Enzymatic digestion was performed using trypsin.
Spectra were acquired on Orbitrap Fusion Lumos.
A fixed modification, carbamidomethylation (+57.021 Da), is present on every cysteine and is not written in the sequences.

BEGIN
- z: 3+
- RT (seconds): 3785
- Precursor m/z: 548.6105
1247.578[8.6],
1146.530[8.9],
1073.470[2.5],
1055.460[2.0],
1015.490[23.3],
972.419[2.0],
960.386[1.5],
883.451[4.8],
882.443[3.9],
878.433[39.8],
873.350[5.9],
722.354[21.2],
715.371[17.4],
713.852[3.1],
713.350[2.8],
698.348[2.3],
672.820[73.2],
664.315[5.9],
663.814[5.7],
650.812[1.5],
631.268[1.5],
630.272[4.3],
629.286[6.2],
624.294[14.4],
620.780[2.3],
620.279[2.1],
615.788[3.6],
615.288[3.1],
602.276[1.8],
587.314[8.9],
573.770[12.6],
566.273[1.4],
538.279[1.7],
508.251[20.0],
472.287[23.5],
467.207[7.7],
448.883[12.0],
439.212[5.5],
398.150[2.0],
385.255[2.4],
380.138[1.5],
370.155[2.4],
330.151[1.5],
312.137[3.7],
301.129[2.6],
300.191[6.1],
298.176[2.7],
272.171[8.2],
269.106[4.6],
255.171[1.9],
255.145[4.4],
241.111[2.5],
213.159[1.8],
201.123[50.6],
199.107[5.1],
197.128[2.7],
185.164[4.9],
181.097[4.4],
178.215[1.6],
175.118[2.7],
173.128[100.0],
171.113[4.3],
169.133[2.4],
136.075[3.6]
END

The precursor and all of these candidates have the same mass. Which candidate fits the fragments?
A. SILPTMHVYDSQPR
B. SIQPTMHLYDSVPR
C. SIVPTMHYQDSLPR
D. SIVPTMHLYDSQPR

C fits best. Compare the matched b and y ions: 4 for A, 4 for B, 17 for C and 13 for D.

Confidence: very strong
Peak assignments:
| m/z | ion |
|---|---|
| 136.08 | Imm-Y |
| 169.13 | internal VP-CO |
| 171.11 | internal PT-CO |
| 173.13 | a2 |
| 175.12 | y1 |
| 181.10 | internal PT-H2O |
| 185.16 | internal IV-CO |
| 197.13 | internal VP |
| 199.11 | internal PT |
| 201.12 | b2 |
| 213.16 | internal IV |
| 241.11 | internal MH-CO |
| 255.15 | y2-NH3 |
| 269.11 | internal MH |
| 272.17 | y2 |
| 298.18 | internal VPT |
| 300.19 | b3 |
| 301.13 | internal HY |
| 370.16 | internal TMH |
| 385.26 | y3 |
| 448.88 | y11³⁺ |
| 467.21 | internal PTMH |
| 472.29 | y4 |
| 508.25 | y8²⁺ |
| 573.77 | y9²⁺ |
| 587.31 | y5 |
| 615.29 | y10-H2O²⁺ |
| 615.79 | y10-H2O²⁺ iso1 |
| 624.29 | y10²⁺ |
| 630.27 | internal PTMHY |
| 663.81 | y11-H2O²⁺ |
| 664.32 | y11-H2O²⁺ iso1 |
| 672.82 | y11²⁺ |
| 698.35 | y6-NH3 |
| 713.35 | y12-H2O²⁺ |
| 713.85 | y12-H2O²⁺ iso1 |
| 715.37 | y6 |
| 722.35 | y12²⁺ |
| 878.43 | y7 |
| 1015.49 | y8 |
| 1146.53 | y9 |
| 1247.58 | y10 |